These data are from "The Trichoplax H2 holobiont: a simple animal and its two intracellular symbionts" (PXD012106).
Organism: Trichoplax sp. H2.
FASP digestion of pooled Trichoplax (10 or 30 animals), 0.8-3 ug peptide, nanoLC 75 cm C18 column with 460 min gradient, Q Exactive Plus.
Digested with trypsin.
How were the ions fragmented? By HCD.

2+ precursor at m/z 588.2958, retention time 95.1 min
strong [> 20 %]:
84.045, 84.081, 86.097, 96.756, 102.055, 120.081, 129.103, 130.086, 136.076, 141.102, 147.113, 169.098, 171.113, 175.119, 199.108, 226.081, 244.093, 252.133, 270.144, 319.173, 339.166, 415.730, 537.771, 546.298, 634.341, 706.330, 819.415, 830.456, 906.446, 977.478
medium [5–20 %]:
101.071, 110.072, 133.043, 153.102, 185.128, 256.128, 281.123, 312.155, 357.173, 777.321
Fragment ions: 86.097 (imm L/I) | 133.043 (imm C(cam)) | 141.102 (PA-CO internal) | 169.098 (PA internal) | 171.113 (a2) | 175.119 (y1) | 199.108 (b2) | 252.133 (b3-H2O) | 256.128 (PAS internal) | 270.144 (b3) | 319.173 (y3) | 339.166 (b4-H2O) | 357.173 (b4) | 537.771 (y10^2+) | 546.298 (y5) | 706.330 (y6) | 819.415 (y7) | 906.446 (y8) | 977.478 (y9)
Ranked matches:
  TPASLC(cam)NLSGR (99%)
Modified residues: carbamidomethylation on C6; Calculated monoisotopic mass: 1174.5765 Da; Matched intensity: 61%; Source protein: FZ domain-containing protein (TRIADDRAFT_61336, B3SAP9); Residues: 142-152; Neutral mass: 1174.577 Da